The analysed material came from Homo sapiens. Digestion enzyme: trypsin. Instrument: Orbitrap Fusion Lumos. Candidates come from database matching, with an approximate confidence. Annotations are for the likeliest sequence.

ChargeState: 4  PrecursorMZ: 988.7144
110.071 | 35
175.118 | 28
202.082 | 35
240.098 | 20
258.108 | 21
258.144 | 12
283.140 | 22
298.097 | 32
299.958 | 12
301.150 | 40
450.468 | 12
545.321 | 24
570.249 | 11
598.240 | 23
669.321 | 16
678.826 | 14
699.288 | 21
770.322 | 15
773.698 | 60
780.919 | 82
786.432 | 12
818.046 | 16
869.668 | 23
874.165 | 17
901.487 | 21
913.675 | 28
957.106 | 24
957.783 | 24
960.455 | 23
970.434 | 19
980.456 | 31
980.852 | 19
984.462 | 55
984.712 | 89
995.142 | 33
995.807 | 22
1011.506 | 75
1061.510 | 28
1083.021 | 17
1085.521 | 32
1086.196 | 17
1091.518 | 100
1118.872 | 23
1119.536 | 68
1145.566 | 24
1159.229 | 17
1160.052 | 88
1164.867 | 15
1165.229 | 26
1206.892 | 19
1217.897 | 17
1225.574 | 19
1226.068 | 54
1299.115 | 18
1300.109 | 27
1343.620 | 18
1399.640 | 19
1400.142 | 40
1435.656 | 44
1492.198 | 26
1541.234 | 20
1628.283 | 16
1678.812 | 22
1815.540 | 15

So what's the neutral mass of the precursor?
The value is 3950.828 Da, the product of (m/z − 1.00728) and 4.

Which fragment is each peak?
y1: 175.118
y4: 545.321
y7: 901.487
y12^2: 780.919
y17^2: 1011.506
y18^2: 1091.518
y19^2: 1160.052
y19^3: 773.698
y20^2: 1225.574
y21^2: 1299.115
y23^2: 1399.640
y24^3: 957.106
y26^2: 1541.234
y27^3: 1061.510
y29^3: 1118.872
y31^3: 1217.897
y31^4: 913.675
b2: 202.082
b3: 301.150
b5: 598.240
b6: 699.288
b7: 770.322
b9: 970.434
b3-18: 283.140
b13-18^2: 669.321
prec-17^4: 984.462
internal C[+57.0215]H: 298.097
imm(H): 110.071
prec-17^4 isotope: 984.712
y20^2 isotope: 1226.068
y23^2 isotope: 1400.142

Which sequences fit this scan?
NSVC[+57.0215]HTATVIANSFMHC[+57.0215]GTTSDQFLRDNLEWLAR
Posterior probability: 0.99
Competing matches: -